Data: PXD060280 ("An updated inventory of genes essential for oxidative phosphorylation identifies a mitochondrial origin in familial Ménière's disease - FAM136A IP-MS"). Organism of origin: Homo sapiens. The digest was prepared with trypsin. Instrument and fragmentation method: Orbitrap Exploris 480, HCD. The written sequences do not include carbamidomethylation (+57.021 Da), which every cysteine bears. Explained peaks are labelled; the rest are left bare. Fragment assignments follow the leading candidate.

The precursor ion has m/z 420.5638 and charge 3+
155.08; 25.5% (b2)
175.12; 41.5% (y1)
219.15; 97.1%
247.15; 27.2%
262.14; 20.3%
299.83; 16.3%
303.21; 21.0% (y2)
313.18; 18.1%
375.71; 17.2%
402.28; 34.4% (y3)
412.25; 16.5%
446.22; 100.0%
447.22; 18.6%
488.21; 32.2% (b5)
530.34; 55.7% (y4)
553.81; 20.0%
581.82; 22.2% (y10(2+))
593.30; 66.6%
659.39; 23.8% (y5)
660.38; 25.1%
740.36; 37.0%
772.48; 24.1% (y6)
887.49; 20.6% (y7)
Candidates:
1. PGAFDLEQVKR (secure)
Modifications: none
Chemical formula: C56H90N16O17
Monoisotopic mass: 1258.6670 Da
Error: +2.0 ppm
Bonds covered: 9 of 10
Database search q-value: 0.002
Residues the ladder does not order: A3-F4